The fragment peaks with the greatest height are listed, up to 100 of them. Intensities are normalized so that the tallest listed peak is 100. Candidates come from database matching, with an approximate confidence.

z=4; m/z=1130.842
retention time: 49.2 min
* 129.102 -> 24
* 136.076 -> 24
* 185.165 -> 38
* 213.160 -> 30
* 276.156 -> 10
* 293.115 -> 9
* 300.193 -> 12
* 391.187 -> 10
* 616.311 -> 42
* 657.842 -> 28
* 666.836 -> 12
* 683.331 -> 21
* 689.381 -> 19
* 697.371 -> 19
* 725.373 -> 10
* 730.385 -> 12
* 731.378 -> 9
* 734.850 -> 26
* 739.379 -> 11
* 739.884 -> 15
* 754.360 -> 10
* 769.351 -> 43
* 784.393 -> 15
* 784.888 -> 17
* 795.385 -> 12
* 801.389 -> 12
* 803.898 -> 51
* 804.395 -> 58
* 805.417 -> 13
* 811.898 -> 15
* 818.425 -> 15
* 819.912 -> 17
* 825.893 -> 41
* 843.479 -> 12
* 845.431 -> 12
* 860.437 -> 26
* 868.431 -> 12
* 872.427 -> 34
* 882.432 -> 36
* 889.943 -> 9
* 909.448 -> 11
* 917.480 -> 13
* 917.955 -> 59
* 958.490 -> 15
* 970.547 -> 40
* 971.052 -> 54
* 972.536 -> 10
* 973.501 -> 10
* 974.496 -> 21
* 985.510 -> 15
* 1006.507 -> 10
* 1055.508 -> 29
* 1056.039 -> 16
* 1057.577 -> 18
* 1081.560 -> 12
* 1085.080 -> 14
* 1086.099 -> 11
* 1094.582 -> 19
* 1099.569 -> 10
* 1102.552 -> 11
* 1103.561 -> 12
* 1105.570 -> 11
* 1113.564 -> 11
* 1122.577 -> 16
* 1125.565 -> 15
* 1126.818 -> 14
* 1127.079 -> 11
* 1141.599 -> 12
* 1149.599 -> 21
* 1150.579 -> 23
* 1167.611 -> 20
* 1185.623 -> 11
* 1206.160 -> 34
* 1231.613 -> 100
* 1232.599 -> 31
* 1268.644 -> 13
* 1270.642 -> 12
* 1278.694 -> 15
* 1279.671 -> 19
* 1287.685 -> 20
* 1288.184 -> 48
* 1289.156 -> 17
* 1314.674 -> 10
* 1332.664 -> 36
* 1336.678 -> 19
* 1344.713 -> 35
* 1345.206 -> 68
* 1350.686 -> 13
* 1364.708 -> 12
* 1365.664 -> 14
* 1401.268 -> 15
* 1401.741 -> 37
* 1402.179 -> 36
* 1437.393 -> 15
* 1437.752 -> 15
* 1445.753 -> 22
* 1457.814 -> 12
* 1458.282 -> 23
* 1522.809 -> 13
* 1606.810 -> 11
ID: IVSMGNKIDVQEYELLNYLENDPHTKVVALYIEGLKDEK [0.99]
Molecular formula: C203H323N49O65S
Explained intensity: 43%
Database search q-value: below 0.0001
Measured neutral mass: 4519.339 Da
Ions assigned:
y23^2 13C: 1345.206
b14^2 13C: 804.395
y17^2 13C: 971.052
b14^2: 803.898
y22^2 13C: 1288.184
y17^2: 970.547
a2: 185.165
y23^2: 1344.713
y21^2: 1206.160
b2: 213.160
b12^2: 657.842
b15^2: 860.437
immonium Y: 136.076
y1-H2O: 129.102
y20^2: 1149.599
b11-H2O: 1167.611
y22^2: 1287.685
y6: 689.381
y9: 1094.582
b10: 1057.577
y36^4: 1056.039
b13^2 13C: 739.884
y11: 1278.694
y7: 818.425
b9: 958.490
y19^2: 1085.080
y7-NH3: 801.389
b14-NH3^2: 795.385
b7: 730.385
b3: 300.193
b19-NH3^2: 1103.561
b28^3: 1081.560
b8: 843.479
b14: 1606.810
b11: 1185.623
b13^2: 739.379
y3: 391.187
y2: 276.156
b12: 1314.674

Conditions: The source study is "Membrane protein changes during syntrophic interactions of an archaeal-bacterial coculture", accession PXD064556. Species in the dataset: Nitratidesulfovibrio vulgaris str. Hildenborough and Methanococcus maripaludis S2. Sample conditions: treatment: monoculture; material: whole cells; medium: CCMA medium, anaerobic, 37 °C; time: stationary phase. Protease used: trypsin. Peptides were fragmented with HCD and the spectra were recorded on Orbitrap Exploris 480.